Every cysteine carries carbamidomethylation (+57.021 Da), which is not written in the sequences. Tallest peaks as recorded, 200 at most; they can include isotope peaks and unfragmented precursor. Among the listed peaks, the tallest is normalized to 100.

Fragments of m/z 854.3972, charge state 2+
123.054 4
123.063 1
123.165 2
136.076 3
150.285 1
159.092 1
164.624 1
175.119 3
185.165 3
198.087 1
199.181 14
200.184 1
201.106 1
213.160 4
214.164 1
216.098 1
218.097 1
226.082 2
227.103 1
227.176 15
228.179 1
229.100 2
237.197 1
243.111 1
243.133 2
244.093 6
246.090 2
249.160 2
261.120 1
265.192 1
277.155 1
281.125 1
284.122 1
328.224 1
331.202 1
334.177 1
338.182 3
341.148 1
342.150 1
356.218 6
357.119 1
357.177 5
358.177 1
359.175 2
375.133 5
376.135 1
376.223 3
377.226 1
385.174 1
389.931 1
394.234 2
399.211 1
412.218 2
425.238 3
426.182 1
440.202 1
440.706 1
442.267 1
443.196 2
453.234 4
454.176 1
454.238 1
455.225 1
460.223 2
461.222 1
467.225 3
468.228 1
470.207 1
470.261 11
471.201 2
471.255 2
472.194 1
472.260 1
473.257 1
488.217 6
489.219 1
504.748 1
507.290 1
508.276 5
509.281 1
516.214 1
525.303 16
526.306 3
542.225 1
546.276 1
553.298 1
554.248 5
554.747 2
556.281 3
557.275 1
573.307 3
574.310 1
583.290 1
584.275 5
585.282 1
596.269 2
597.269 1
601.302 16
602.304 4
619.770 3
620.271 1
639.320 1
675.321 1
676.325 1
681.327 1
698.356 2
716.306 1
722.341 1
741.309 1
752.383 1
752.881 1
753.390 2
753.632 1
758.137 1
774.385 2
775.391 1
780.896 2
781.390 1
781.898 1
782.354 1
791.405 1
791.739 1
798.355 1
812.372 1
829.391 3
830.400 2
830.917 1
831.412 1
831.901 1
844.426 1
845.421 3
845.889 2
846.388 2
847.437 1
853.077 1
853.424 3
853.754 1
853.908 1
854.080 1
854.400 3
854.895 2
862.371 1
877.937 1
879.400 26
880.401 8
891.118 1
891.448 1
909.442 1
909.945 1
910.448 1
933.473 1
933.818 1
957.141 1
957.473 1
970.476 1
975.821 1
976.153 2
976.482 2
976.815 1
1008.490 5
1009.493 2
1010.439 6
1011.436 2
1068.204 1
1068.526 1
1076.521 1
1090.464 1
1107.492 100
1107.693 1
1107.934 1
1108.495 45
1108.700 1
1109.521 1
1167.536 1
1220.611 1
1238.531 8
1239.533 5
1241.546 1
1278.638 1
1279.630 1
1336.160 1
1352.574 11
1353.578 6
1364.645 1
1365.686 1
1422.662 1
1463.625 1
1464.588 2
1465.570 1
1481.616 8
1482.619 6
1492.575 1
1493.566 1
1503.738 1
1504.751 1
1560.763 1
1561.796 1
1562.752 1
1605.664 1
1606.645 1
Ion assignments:
136.076  immonium Y
159.092  immonium W
175.119  y(1)
199.181  a(2)
200.184  a(2) isotope
201.106  int MP-CO
216.098  int EN-CO
218.097  int NM-CO
226.082  int EN-H2O
227.176  b(2)
228.179  b(2) isotope
229.100  int MP
243.133  int LE
244.093  int EN
246.090  int NM
328.224  a(3)
338.182  y(2)
356.218  b(3)
357.177  int LEN
358.177  int LEN isotope
375.133  int ENM
376.135  int ENM isotope
440.202  y(6)^2+
440.706  y(6)^2+ isotope
442.267  a(4)
453.234  b(4)-NH3
454.238  b(4)-NH3 isotope
467.225  y(3)
468.228  y(3) isotope
470.261  b(4)
488.217  int LENM
489.219  int LENM isotope
542.225  int PWEE
554.248  y(8)^2+
554.747  y(8)^2+ isotope
573.307  a(5)
574.310  a(5) isotope
583.290  b(5)-H2O
584.275  b(5)-NH3
585.282  b(5)-NH3 isotope
596.269  y(4)
597.269  y(4) isotope
601.302  b(5)
602.304  b(5) isotope
619.770  y(9)^2+
620.271  y(9)^2+ isotope
681.327  b(6)-NH3
698.356  b(6)
741.309  y(11)^2+
782.354  y(5)
812.372  b(7)-NH3
829.391  b(7)
830.400  b(7) isotope
845.889  prec-NH3^2+
846.388  prec-NH3^2+ isotope
854.400  prec^2+
854.895  prec^2+ isotope
862.371  y(6)-NH3
879.400  y(6)
880.401  y(6) isotope
1010.439  y(7)
1011.436  y(7) isotope
1090.464  y(8)-NH3
1107.492  y(8)
1108.495  y(8) isotope
1238.531  y(9)
1239.533  y(9) isotope
1352.574  y(10)
1353.578  y(10) isotope
1464.588  y(11)-NH3
1481.616  y(11)
1482.619  y(11) isotope
Top candidate: LLENMPMPWEEYR 99%
PTMs: none
Elemental formula: C77H114N18O22S2
Monoisotopic mass: 1706.7796 Da
Precursor error: +0.1 ppm
Cleavages seen: 11 of 12
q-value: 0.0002
From protein: Pre-mRNA-splicing factor spp42 (spp42, O14187)
Protein's organism: Schizosaccharomyces pombe
Observed mass: 1706.780 Da
Residues whose order the peaks leave open: none

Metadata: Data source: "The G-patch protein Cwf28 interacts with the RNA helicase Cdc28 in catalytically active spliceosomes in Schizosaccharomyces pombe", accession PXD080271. Sample source (organism): Schizosaccharomyces pombe. Experimental condition: strain: h- cwf28-TAP::KanMX4; genotype: Cwf28 C-terminally TAP-tagged; material: tandem affinity purification eluate from cells; treatment: bait: Cwf28-TAP; medium: YE + 5S, 32 °C; extract: tandem affinity purification, tryptic digest. Digestion: trypsin. The instrument was LTQ Orbitrap Elite, and the fragmentation method was HCD.